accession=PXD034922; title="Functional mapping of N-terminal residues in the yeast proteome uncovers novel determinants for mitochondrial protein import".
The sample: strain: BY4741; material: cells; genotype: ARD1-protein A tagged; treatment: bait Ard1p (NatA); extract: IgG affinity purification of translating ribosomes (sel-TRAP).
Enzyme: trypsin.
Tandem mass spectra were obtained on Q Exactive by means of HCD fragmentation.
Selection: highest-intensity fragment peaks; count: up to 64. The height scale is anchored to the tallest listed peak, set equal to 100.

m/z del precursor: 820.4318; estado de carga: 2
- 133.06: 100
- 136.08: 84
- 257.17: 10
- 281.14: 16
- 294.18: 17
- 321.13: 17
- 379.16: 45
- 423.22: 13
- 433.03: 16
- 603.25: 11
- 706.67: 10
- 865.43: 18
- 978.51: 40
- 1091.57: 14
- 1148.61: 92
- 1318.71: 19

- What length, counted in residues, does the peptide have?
  15 residues.

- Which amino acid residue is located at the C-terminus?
  K, that is, lysine.

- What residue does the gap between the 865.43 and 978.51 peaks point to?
  The interval measures 113.08 and matches leucine or isoleucine (L/I), residue mass 113.08.

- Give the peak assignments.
  136.08 = immonium Y | 294.18 = y_2 | 379.16 = b_4 | 423.22 = y_3 | 865.43 = y_7 | 978.51 = y_8 | 1148.61 = y_10 | 1318.71 = y_12

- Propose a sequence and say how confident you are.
  * ASYGIGLLEEAIEFK [99%]

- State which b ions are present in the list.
  b4.